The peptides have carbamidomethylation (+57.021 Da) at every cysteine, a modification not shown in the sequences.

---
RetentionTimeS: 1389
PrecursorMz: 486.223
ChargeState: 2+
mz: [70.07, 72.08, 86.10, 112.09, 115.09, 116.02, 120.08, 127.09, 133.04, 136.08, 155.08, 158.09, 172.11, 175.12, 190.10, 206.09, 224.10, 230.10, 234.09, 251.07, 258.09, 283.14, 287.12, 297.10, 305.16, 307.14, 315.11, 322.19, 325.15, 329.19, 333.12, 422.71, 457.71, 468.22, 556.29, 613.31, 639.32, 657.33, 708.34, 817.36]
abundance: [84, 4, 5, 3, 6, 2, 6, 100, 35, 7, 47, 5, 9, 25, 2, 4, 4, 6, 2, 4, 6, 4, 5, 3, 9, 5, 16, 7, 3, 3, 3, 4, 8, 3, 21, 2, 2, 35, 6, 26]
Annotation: Imm-P (70.07), Imm-R-NH3 (112.09), Imm-F (120.08), a2 (127.09), Imm-C(cam) (133.04), Imm-Y (136.08), b2 (155.08), y1-NH3 (158.09), y1 (175.12), internal-PC-CO (230.10), internal-PC (258.09), a3 (287.12), b3-H2O (297.10), y2-NH3 (305.16), b3 (315.11), y2 (322.19), internal-CTA (333.12), y7(2+) (457.71), y3-NH3 (468.22), y4 (556.29), y5-H2O (639.32), y5 (657.33), y6 (817.36)
Sequence: GPCTAYFR
Probability: 99%
Chemical formula: C43H62N12O12S; Matched intensity: 87%; Backbone bonds with an ion: 6 of 7; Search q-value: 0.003; Cleavage: one end was not made by the enzyme; Residues whose order the peaks leave open: A5-Y6

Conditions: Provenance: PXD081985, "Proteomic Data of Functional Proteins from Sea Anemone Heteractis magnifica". The sample: organism: Heteractis magnifica; material: tentacle tissue. Digestion enzyme: trypsin. How were the spectra acquired? On Q Exactive, using HCD.